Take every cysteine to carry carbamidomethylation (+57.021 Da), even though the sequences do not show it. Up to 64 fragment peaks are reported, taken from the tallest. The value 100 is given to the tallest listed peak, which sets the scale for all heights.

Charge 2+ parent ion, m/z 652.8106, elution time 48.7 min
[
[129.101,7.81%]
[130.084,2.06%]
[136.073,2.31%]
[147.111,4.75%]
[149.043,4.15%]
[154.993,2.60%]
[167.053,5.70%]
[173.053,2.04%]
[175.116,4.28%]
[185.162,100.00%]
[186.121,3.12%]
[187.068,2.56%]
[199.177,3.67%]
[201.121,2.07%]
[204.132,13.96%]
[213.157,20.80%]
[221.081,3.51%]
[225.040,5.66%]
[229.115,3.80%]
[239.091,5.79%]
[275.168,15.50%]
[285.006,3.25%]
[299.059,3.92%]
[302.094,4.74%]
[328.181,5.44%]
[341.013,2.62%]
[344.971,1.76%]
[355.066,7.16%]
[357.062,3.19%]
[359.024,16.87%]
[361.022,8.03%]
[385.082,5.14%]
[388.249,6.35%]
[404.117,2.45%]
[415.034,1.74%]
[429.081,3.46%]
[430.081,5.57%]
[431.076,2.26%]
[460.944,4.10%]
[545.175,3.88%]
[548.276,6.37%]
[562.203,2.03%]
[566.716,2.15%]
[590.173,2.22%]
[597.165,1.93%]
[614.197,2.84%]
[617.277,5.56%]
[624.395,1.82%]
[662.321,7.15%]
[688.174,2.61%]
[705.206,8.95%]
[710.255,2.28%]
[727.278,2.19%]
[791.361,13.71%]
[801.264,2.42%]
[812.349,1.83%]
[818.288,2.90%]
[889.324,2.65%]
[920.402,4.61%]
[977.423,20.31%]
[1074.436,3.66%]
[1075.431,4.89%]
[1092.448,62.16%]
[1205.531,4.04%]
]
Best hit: VIDGEENCIAGK, 99%
Mods: only the fixed ones
Formula: C53H89N15O21S
Monoisotopic mass: 1303.6078 Da
Bond coverage: 11 of 11
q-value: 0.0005
Neutral mass: 1303.607 Da
Order not shown by the fragments: none
Fragment ions: 129.10 -> y1-H2O; 130.08 -> y1-NH3; 147.11 -> y1; 173.05 -> int DG; 185.16 -> a2; 186.12 -> y2-H2O; 187.07 -> int GE; 201.12 -> int ID-CO; 204.13 -> y2; 213.16 -> b2; 229.12 -> int ID; 275.17 -> y3; 302.09 -> int DGE; 328.18 -> b3; 388.25 -> y4; 404.12 -> int ENC; 548.28 -> y5; 662.32 -> y6; 791.36 -> y7; 920.40 -> y8; 977.42 -> y9; 1074.44 -> y10-H2O; 1075.43 -> y10-NH3; 1092.45 -> y10; 1205.53 -> y11

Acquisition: Proteolysis: trypsin. Recorded with HCD fragmentation (instrument: Orbitrap Exploris 480).